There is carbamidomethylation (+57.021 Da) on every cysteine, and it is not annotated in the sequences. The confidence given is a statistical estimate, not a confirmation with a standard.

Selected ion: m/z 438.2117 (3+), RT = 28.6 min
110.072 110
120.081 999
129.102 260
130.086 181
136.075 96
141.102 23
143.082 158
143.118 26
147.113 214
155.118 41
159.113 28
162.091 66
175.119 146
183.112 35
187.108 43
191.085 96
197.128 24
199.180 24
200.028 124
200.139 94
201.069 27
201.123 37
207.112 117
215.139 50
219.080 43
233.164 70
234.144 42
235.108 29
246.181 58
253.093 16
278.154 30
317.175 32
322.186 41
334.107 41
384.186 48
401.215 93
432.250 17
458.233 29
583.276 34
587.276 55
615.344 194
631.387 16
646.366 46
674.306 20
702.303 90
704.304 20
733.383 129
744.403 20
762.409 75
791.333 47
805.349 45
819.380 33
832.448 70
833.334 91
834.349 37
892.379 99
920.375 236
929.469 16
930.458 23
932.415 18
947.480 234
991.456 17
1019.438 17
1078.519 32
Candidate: FSMDVSRDEVK
ID confidence: 0.99
Molecular formula: C55H89N15O20S | Precursor error: +0.3 ppm | Matched intensity: 51% | Species: Apis mellifera | Precursor neutral mass: 1311.613 Da | Order taken from the database: S6-E9
Annotation:
110.072 110 none
120.081 999 imm(F)
129.102 260 y1-H2O
130.086 181 y1-NH3
136.075 96 none
141.102 23 none
143.082 158 none
143.118 26 none
147.113 214 y1
155.118 41 none
159.113 28 int VS-CO
162.091 66 none
175.119 146 none
183.112 35 none
187.108 43 int VS
191.085 96 int SM-CO
197.128 24 none
199.180 24 none
200.028 124 none
200.139 94 none
201.069 27 int SM-H2O
201.123 37 none
207.112 117 a2
215.139 50 none
219.080 43 int SM
233.164 70 none
234.144 42 none
235.108 29 b2
246.181 58 y2
253.093 16 none
278.154 30 none
317.175 32 none
322.186 41 none
334.107 41 int SMD
384.186 48 none
401.215 93 none
432.250 17 none
458.233 29 int DVSR
583.276 34 y10++
587.276 55 none
615.344 194 none
631.387 16 none
646.366 46 none
674.306 20 none
702.303 90 none
704.304 20 none
733.383 129 y6
744.403 20 none
762.409 75 none
791.333 47 none
805.349 45 none
819.380 33 none
832.448 70 y7
833.334 91 none
834.349 37 none
892.379 99 none
920.375 236 none
929.469 16 y8-H2O
930.458 23 y8-NH3
932.415 18 none
947.480 234 y8
991.456 17 none
1019.438 17 none
1078.519 32 y9

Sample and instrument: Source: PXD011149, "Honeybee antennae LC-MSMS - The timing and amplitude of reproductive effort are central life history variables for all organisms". Organism(s): Apis mellifera. Proteins were digested with trypsin. Spectra from Q Exactive.